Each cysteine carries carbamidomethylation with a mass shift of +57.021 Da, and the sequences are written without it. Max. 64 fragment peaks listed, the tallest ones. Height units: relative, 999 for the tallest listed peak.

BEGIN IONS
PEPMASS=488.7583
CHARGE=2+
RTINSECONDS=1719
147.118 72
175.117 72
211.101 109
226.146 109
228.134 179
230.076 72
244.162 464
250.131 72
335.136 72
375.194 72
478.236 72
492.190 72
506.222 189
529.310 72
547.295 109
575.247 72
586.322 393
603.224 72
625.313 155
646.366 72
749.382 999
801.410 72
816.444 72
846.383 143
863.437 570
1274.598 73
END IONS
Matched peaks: 244.162 = y2+ +PK, 586.322 = y6+, 749.382 = y7+ +Y, 375.194 = y7++, 863.437 = y8+ +N, 228.134 = b2+ +IN, 846.383 = y8-NH3+, 335.136 = int. NYG
Top candidate: INYGGEVPK [low]; or INYGGDIPK [low]
Different peptides fit this precursor.

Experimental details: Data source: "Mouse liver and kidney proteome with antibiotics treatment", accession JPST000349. The specimen is from Mus musculus. Proteins were subjected to digestion with trypsin. MS instrument: TripleTOF 5600.